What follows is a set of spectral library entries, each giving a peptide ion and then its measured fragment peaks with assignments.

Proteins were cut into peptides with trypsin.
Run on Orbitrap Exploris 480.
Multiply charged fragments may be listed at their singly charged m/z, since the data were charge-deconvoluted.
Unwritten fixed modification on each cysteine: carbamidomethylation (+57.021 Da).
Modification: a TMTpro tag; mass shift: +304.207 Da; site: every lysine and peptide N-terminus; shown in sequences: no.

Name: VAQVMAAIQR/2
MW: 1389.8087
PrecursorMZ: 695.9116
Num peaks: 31
175.119 6 y1
227.082 6
230.170 4
286.151 2 y2-NH3
299.171 2 int AQV
304.229 1
305.214 3 intact tag
323.225 1
376.288 3 a1
404.283 8 b1
417.247 2
452.766 1
475.318 1 b2
484.222 1
487.297 1 y4
603.378 3 b3
689.378 2 y6
702.447 8 b4
788.442 2 y7
833.484 1 b5
904.525 2 b6
916.504 4 y8
975.563 4 b7
987.536 8 y9
1086.609 3
1161.651 3
1217.667 8
1231.681 20
1235.693 100
1263.686 4
1390.815 45 precursor
ID confidence: high

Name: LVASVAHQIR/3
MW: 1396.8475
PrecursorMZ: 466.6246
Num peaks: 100
110.071 43 immonium H
112.087 3 immonium R-NH3
113.071 2
115.086 2
116.070 3
120.080 2
141.065 4 int AS-H2O
143.117 2 int VA-CO
146.079 2
149.089 1
150.092 3
155.092 3
158.092 11 y1-NH3
159.076 2 int AS
159.112 8 int SV-CO
166.061 2
171.112 2 int VA
175.118 35 y1
177.084 2
178.087 2
181.108 3 int AH-CO
187.107 2 int SV
189.135 1
192.076 2
209.103 10 int AH
210.025 2
214.154 3 int QI-CO
224.170 1
227.084 2
230.170 4
235.181 3
240.134 2
242.149 3 int QI
249.098 3
259.644 3
263.176 2
266.124 10 int HQ
266.674 2
271.176 3 y2-NH3
288.202 12 y2
305.214 13 intact tag
323.224 8
334.249 2
337.161 9 int AHQ
338.220 3
364.752 1
379.208 2 int HQI
381.223 3
382.207 2
390.302 13 a1
398.250 3 y3-H2O
399.234 4 y3-NH3
404.281 5
416.261 34 y3
417.294 2
419.301 10
433.272 2
436.229 2 int VAHQ
450.245 2 int AHQI
451.319 2
489.370 4 a2
500.315 2
508.340 4
517.365 64 b2
519.268 2
532.340 10
536.292 7 y4-NH3
553.319 100 y4
560.407 1 a3
588.402 53 b3
589.319 2
607.330 4 y5-NH3
624.356 100 y5
645.423 9
647.439 6 a4
657.424 39 b4-H2O
675.435 50 b4
703.456 2
723.424 26 y6
746.507 3 a5
756.491 4 b5-H2O
759.469 6
772.480 7
773.484 13
774.500 7 b5
775.492 12
776.493 58
802.483 3
805.492 3
810.456 29 y7
835.587 77
845.539 10 b6
863.478 1 y8-H2O
864.470 2 y8-NH3
881.492 23 y8
932.618 86
962.546 2 y9-H2O
980.560 17 y9
1093.646 1
1397.851 5 precursor
ID confidence: high

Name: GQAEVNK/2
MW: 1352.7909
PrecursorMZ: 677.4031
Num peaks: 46
174.153 1
183.087 2
227.076 2
230.170 14
232.176 2
233.180 2
305.214 6 intact tag
350.688 1
351.189 2
362.235 6 b1
388.287 4
394.706 1
451.319 9 y1
462.299 3 a2
490.293 12 b2
533.336 2 a3
548.335 1 y2-NH3
561.330 5 b3
565.362 14 y2
662.379 3 a4
664.430 11 y3
668.394 1 precursor-H2O^2
668.888 3 precursor-NH3^2
689.373 1
690.373 22 b4
761.446 3 a5
789.441 13 b5
793.472 5 y4
840.427 2
864.510 6 y5
903.483 7 b6
904.469 2
921.494 4
968.508 2
992.568 2 y6
1041.547 1
1043.551 1
1049.588 6
1121.623 2
1124.632 7
1168.650 1
1176.635 5
1180.646 17
1193.657 26
1197.671 100
1353.797 68 precursor
ID confidence: high

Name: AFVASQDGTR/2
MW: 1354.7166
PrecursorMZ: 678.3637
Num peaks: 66
110.071 5
112.087 1 immonium R-NH3
120.068 7
141.102 1
145.060 2
147.112 3
150.092 2
151.095 4
158.092 3 y1-NH3
175.118 7 y1
175.156 2
187.144 1
195.087 2
219.113 1
227.075 2
230.169 15
232.176 2
248.159 1
254.124 3
259.139 1 y2-NH3
305.213 8 intact tag
310.114 2
323.224 2
333.187 42 y3
348.256 4 a1
376.250 4 b1
388.287 2
411.161 1
431.186 2 y4-NH3
433.271 3
436.254 3
448.213 1 y4
451.319 9
458.287 1
491.276 2
494.295 2
495.324 2 a2
508.339 1
523.319 7 b2
550.386 3
579.382 2
582.357 1
607.378 2
611.301 1
622.388 5 b3
646.383 1
693.423 4 b4
734.340 2 y7
780.456 2 b5
805.380 3
806.384 3
833.409 2 y8
904.448 3
906.458 2
920.517 2
980.477 5 y9
1023.536 3 b7
1126.554 2
1178.567 2
1181.572 9
1195.581 13
1200.596 100
1227.573 2
1228.593 5
1355.720 41 precursor
1355.798 5
ID confidence: high

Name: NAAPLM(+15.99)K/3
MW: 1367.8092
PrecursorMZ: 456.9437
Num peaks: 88
110.071 6
115.021 8
121.972 6
136.830 2
140.427 2
153.110 3
154.876 2
155.070 3
160.042 8
163.105 3
165.112 6
167.118 5
167.918 2
168.022 6
169.030 4
174.153 2
174.682 2
176.159 2
178.052 4
180.200 2
182.108 2
183.148 26
186.033 32
192.014 8
202.081 6
209.652 2
210.025 6
211.143 7
211.659 3
227.074 4
227.085 13
230.169 31
232.176 5
248.193 4
265.273 2
267.681 5
277.711 8
290.674 3
304.230 3
305.213 31 intact tag
320.224 26
323.208 3
323.224 100
348.255 4
351.140 7
351.640 9
353.256 3
356.222 4 y3^2
359.752 7
361.259 29
388.286 7
404.282 7
405.249 5
418.297 30
419.255 29 b1
425.238 16
451.318 69 y1
462.297 11 a2
489.334 22
490.291 76 b2
497.205 5
498.235 5
514.231 27
516.246 60
533.335 9 a3
534.355 28 y2-CH4SO
550.387 7
558.429 9
561.329 74 b3
576.368 4
577.370 7
590.227 7
591.231 7
594.402 9
598.353 15 y2
607.385 3
647.439 8 y3-CH4SO
668.244 5
690.410 3
711.432 2 y3
719.502 28
722.510 41
732.522 2
784.252 4
1055.629 2
1060.646 2
1084.629 3
1366.944 3
ID confidence: fairly high

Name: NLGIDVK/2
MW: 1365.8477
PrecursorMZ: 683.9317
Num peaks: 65
110.071 9
120.080 7
136.075 8
156.880 2
163.093 2
163.211 4
174.152 2
175.118 5
175.156 2
186.315 2
210.025 2
212.102 6
227.081 20
228.330 2
230.170 25
232.176 4
236.550 2
246.089 3
249.703 2
297.191 4
305.213 19 intact tag
320.224 6
321.208 4
323.224 7
336.219 6
361.201 4
375.197 5
377.305 2
388.286 7
403.204 3
419.256 24 b1
442.271 3
451.319 31 y1
458.234 2
480.745 6
504.345 8 a2
522.358 2
532.339 9 b2
548.335 3
550.387 29 y2
589.360 13 b3
590.311 2
613.942 2
634.927 2
665.413 15 y3
674.922 5 precursor-H2O^2
675.415 5 precursor-NH3^2
702.444 9 b4
743.369 2
749.387 12
775.548 2
778.497 7 y4
817.472 32 b5
831.069 2
835.518 13 y5
916.538 13 b6
948.602 8 y6
960.487 2
1062.640 5
1137.687 8
1192.702 10
1206.714 22
1210.727 100
1211.629 3
1365.852 88
ID confidence: fairly high